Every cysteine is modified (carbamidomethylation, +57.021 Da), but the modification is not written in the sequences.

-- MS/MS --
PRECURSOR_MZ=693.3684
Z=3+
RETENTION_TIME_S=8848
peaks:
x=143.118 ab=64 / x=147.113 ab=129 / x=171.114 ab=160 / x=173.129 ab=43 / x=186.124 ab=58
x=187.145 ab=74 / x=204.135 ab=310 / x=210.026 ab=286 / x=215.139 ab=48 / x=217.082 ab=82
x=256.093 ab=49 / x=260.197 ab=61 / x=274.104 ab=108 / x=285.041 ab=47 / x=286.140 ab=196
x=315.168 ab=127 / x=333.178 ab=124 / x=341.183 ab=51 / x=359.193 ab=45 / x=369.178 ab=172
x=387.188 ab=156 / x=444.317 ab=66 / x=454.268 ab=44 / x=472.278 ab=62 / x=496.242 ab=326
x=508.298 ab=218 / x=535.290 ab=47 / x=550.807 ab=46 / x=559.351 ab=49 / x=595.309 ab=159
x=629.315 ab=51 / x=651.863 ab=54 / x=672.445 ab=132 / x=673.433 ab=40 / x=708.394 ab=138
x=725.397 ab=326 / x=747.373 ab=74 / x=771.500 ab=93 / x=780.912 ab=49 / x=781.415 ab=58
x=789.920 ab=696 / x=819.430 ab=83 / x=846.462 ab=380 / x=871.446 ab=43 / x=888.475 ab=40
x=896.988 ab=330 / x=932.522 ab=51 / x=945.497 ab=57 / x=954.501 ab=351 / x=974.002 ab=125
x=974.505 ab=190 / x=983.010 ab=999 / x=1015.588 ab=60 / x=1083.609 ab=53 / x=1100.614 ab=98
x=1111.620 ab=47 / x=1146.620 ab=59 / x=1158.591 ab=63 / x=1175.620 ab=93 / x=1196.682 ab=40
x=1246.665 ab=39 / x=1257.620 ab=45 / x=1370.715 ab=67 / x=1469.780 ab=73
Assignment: IGDTIEFRGPNGLLVYQ(deam)GK, 0.99
Mods: deamidation on Q17
Molecular formula: C94H148N24O29
Explained intensity: 75%
Backbone bonds with an ion: 15 of 18
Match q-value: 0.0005
Observed mass: 2077.083 Da
Order taken from the database: G9-G12
Fragment assignments:
983.01 y_18^2
789.92 y_14^2
846.46 y_15^2
954.50 y_17^2
896.99 y_16^2
725.40 y_13^2
496.24 y_4
204.14 y_2
286.14 b_3
974.51 y_18-NH3^2
369.18 b_4-H2O
171.11 b_2
595.31 y_5
387.19 b_4
708.39 y_6
147.11 y_1
315.17 y_3-H2O
974.00 y_18-H2O^2
333.18 y_3
274.10 internal GDT
217.08 internal DT
187.15 internal TI-CO
1370.72 b_13
143.12 a_2
1146.62 y_11
781.42 y_14-H2O^2 13C
186.12 y_2-H2O
945.50 y_17-H2O^2
651.86 y_12^2
629.32 b_6
256.09 internal GDT-H2O
780.91 y_14-H2O^2
215.14 internal TI
359.19 a_4
1257.62 b_12
888.48 y_16-NH3^2

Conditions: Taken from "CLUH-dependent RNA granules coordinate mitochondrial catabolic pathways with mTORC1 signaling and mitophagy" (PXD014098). Source organism: Mus musculus. Conditions of this sample: material: primary hepatocytes; genotype: liver-specific Cluh knockout. For digestion, trypsin was used. Spectra from Q Exactive, fragmentation method HCD.